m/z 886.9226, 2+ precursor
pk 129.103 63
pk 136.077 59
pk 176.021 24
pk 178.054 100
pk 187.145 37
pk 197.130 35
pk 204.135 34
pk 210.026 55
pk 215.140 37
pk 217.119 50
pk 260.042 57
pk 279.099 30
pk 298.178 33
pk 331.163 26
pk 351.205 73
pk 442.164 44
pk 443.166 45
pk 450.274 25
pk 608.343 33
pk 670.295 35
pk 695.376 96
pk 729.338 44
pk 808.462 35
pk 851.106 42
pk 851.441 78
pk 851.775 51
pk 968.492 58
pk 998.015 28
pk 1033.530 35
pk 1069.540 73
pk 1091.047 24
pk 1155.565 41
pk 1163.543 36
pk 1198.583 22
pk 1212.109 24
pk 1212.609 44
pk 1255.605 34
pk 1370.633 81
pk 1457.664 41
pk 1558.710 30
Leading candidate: ITTSN[Deamidated]GETC[Carbamidomethyl]ISGTVFGK (prob. 99%)
Modified residues: deamidation on N5 and carbamidomethylation on C9; Elemental formula: C74H121N19O29S; Theoretical neutral mass: 1771.8298 Da; Matched intensity: 49%; Protein: D-3-phosphoglycerate dehydrogenase (serA, Q1PZY1); Residues: 426-442; Protein's organism: Kuenenia stuttgartiensis; Neutral mass: 1771.831 Da
Fragment assignments:
pk 129.103 63 y1-H2O
pk 136.077 59 n/a
pk 176.021 24 n/a
pk 178.054 100 n/a
pk 187.145 37 a2
pk 197.130 35 b2-H2O
pk 204.135 34 y2
pk 210.026 55 n/a
pk 215.140 37 b2
pk 217.119 50 n/a
pk 260.042 57 n/a
pk 279.099 30 n/a
pk 298.178 33 b3-H2O
pk 331.163 26 n/a
pk 351.205 73 y3
pk 442.164 44 n/a
pk 443.166 45 n/a
pk 450.274 25 y4
pk 608.343 33 y6
pk 670.295 35 n/a
pk 695.376 96 y7
pk 729.338 44 y14²⁺
pk 808.462 35 y8
pk 851.106 42 n/a
pk 851.441 78 n/a
pk 851.775 51 n/a
pk 968.492 58 y9
pk 998.015 28 n/a
pk 1033.530 35 n/a
pk 1069.540 73 y10
pk 1091.047 24 n/a
pk 1155.565 41 n/a
pk 1163.543 36 n/a
pk 1198.583 22 y11
pk 1212.109 24 n/a
pk 1212.609 44 n/a
pk 1255.605 34 y12
pk 1370.633 81 y13
pk 1457.664 41 y14
pk 1558.710 30 y15

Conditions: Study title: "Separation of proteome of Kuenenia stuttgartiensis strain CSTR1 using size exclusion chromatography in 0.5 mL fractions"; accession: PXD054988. Origin (species): Candidatus Kuenenia stuttgartensis. The sample: run type: fraction series; strain: CSTR1; material: cell extract; extract: size exclusion fraction F17 (0.5 mL); fraction: F17. Digestion of the proteins employed trypsin. The spectra come from Orbitrap Fusion, and fragmentation was by HCD.